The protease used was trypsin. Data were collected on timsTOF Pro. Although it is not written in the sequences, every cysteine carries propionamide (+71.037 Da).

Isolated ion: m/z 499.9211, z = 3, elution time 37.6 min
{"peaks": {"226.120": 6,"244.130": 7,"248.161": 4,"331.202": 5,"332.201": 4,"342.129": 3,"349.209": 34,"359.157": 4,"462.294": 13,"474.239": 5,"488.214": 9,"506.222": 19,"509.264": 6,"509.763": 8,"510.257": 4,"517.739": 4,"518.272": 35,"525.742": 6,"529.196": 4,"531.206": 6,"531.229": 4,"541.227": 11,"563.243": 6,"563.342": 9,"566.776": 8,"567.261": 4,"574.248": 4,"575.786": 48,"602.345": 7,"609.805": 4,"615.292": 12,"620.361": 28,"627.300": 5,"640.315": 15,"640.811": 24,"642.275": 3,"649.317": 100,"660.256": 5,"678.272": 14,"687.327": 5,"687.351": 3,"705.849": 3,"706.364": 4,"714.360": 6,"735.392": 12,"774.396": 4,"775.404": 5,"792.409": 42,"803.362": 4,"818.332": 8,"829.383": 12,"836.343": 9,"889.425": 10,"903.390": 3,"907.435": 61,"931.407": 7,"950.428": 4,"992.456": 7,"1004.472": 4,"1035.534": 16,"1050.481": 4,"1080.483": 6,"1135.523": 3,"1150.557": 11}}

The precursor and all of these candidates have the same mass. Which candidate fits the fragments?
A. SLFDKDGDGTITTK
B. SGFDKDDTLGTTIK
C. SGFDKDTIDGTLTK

Result: A, SLFDKDGDGTITTK.

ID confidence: 0.99
Annotation: int DK = 244.13; y2 = 248.16; y3-H2O = 331.20; y3 = 349.21; int DKD = 359.16; y4 = 462.29; int FDKD = 506.22; y10-H2O++ = 509.26; y10-NH3++ = 509.76; y10++ = 518.27; y5 = 563.34; y11-H2O++ = 566.78; y11++ = 575.79; y6-H2O = 602.35; y6 = 620.36; y12-H2O++ = 640.32; y12-NH3++ = 640.81; y12++ = 649.32; y13++ = 705.85; y7 = 735.39; y8-H2O = 774.40; y8 = 792.41; y9-H2O = 889.43; y9 = 907.44; y10 = 1035.53; y11 = 1150.56